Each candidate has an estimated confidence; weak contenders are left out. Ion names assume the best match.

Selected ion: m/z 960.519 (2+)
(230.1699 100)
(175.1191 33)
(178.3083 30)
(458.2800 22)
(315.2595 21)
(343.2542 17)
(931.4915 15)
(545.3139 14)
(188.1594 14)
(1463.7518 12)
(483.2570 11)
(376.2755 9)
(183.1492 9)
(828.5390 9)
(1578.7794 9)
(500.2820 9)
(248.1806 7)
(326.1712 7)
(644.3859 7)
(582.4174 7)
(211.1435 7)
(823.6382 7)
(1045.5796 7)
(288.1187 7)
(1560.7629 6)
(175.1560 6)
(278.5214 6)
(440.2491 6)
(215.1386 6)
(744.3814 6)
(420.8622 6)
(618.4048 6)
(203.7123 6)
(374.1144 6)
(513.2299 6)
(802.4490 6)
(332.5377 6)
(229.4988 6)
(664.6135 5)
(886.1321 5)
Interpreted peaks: 175.1191 -> y1, 500.2820 -> y4, 343.2542 -> b1, 458.2800 -> b2, 545.3139 -> b3, 644.3859 -> b4, 802.4490 -> b6, 931.4915 -> b7, 483.2570 -> y4-NH3, 1560.7629 -> y15-NH3, 315.2595 -> a1, 288.1187 -> internal-TGE, 326.1712 -> internal-PLD, 230.1699 -> whole tag
First choice: [+229.1629]-IDSVTGEIFSAAPLDR, probability 99%
Modifications: a TMT 6/10/11-plex tag on the N-terminus
Monoisotopic mass: 1919.0203 Da
Explained intensity: 57%
Protein: Cadherin-17 (Cdh17, Q9R100)
Residues: 611-626
Organism: Mus musculus
Measured neutral mass: 1919.023 Da
Order not shown by the fragments: T5-G6, I8-A12, P13-D15

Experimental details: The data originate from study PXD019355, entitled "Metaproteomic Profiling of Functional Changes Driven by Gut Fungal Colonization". Taxon: Mus musculus. Conditions of this sample: material: jejunal tissue. Cleavage enzyme: trypsin. Spectra were recorded on Orbitrap Fusion Lumos using HCD fragmentation.